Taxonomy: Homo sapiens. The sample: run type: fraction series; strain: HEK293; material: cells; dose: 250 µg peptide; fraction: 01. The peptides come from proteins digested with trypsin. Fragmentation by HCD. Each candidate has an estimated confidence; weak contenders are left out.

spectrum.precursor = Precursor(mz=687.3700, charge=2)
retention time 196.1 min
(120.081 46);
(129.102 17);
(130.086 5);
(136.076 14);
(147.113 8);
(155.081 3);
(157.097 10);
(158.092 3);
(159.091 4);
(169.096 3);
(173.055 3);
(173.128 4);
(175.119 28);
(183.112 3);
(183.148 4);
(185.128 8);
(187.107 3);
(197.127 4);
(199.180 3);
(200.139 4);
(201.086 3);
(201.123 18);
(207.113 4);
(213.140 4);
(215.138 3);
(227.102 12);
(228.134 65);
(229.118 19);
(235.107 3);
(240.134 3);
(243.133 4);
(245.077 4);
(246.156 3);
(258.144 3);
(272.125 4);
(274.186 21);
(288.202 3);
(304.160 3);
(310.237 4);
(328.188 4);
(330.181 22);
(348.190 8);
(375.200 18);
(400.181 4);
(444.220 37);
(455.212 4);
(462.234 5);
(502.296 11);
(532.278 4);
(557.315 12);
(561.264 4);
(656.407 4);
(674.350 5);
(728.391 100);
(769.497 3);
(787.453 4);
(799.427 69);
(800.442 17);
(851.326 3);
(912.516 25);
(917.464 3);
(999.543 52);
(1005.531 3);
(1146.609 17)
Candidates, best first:
* [Carbamyl]-ALFSLAPEVEVR (99%)
Modified residues: carbamylation on the N-terminus
Molecular formula: C62H100N16O19
Calculated monoisotopic mass: 1372.7351 Da
Share of listed intensity explained: 77%
Cleavages seen: 8 of 11
Source protein: GTP-binding protein 8 (GTPBP8, Q8N3Z3)
Species: Homo sapiens
Stretches of unproven order: A1-L2, P7-E8, V9-E10
Marked peaks: 120.081 -> immonium F, 158.092 -> y1-NH3, 169.096 -> int(AP), 173.128 -> int(SL-CO), 175.119 -> y1, 183.112 -> int(SL-H2O), 185.128 -> int(LA), 200.139 -> a2, 201.123 -> int(SL), 207.113 -> int(FS-CO), 227.102 -> int(PE), 228.134 -> b2, 229.118 -> int(EV), 235.107 -> int(FS), 274.186 -> y2, 328.188 -> int(VEV), 330.181 -> int(LFS-H2O), 348.190 -> int(LFS), 375.200 -> b3, 444.220 -> b4-H2O, 455.212 -> int(PEVE), 462.234 -> b4, 502.296 -> y4, 728.391 -> y6, 799.427 -> y7, 912.516 -> y8, 999.543 -> y9, 1146.609 -> y10